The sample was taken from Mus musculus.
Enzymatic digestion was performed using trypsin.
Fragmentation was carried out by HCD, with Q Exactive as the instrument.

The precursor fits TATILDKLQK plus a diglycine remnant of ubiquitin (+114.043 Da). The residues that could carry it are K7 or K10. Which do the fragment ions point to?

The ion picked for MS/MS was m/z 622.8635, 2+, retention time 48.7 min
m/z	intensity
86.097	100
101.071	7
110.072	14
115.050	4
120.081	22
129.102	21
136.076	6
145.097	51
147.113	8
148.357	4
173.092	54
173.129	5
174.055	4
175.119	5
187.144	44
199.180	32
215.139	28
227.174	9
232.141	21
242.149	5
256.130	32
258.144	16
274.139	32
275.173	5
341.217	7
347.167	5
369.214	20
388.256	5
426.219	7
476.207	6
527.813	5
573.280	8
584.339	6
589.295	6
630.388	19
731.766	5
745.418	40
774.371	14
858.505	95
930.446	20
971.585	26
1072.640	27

The modification is placed on K7, which gives TATILDK[GG]LQK. y1+ at 147.113, y2+ at 275.173 and y3+ at 388.256 can be matched with the modification on K7, but not with it on K10.

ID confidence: 99%
Fragment annotation:
imm L/I 86.10
imm Q 101.07
y1-H2O+ 129.10
a2+ 145.10
y1+ 147.11
b2+ 173.09
internal TI-CO 187.14
internal IL-CO 199.18
internal TI 215.14
internal IL 227.17
internal LQ 242.15
b3-H2O+ 256.13
y2-NH3+ 258.14
b3+ 274.14
y2+ 275.17
b4-H2O+ 369.21
y3+ 388.26
y8-H2O++ 527.81
internal ILDK[GG] 584.34
y4+ 630.39
y5+ 745.42
y6+ 858.51
y7+ 971.59
y8+ 1072.64